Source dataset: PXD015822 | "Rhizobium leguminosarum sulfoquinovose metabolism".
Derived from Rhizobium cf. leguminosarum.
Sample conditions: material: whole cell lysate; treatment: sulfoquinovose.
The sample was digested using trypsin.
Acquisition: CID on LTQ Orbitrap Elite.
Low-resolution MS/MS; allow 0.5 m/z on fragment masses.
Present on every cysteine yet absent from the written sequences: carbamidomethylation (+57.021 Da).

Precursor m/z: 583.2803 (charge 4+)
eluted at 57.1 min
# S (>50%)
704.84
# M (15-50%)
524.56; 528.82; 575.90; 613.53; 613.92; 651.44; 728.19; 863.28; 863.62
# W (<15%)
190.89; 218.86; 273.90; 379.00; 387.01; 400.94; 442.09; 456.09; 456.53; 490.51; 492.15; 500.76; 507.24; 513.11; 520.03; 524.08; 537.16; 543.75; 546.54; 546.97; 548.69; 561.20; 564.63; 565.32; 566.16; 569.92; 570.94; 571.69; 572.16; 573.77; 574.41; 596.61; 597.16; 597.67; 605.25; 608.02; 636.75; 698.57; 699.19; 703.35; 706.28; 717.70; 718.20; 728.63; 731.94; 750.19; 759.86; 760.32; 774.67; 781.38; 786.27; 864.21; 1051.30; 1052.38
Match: FACLIPGHYEAGMHGDVTVAGK [almost certain, 99%]
Mods: only the fixed ones | Theoretical neutral mass: 2329.0984 Da | Precursor mass error: -2.7 ppm | Bonds covered: 9 of 21 | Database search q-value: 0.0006 | Measured neutral mass: 2329.092 Da | Order taken from the database: F1-A2, P6-G7, Y9-E10, A11-H14, G15-D16, V17-K22
Fragment assignments: {"y6": 574.41, "y12++": 571.69, "y14++": 717.70, "y15+++": 524.56, "y17++": 863.62, "y17+++": 575.90, "y18+++": 613.92, "y19+++": 651.44, "y20+++": 704.84, "b3": 379.00, "b4": 492.15, "b5": 605.25, "b14+++": 528.82, "y21+++ or b21+++": 728.63}